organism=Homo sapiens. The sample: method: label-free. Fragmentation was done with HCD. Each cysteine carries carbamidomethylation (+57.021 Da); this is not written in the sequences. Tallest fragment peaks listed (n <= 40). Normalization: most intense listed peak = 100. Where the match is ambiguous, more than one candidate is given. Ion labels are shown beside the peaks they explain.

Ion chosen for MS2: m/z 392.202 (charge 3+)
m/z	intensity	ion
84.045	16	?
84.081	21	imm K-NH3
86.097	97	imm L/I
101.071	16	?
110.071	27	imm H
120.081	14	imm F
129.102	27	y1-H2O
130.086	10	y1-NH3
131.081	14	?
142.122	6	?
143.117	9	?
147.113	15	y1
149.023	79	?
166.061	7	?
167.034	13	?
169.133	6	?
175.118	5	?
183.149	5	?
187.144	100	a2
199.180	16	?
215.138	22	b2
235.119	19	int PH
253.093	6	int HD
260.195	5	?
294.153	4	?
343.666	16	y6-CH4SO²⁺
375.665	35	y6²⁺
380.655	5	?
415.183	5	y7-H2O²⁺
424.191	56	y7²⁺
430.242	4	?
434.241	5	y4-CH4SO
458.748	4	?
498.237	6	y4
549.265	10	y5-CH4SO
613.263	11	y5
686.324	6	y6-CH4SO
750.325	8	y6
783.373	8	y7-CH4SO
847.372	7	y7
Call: TLIPHDFGM(+15.99)K (prob. 0.99)
Modified residues: oxidation on M9
Elemental formula: C53H83N13O15S
Intensity explained: 71%
From protein: Poly [ADP-ribose] polymerase 1 (PARP1, P09874)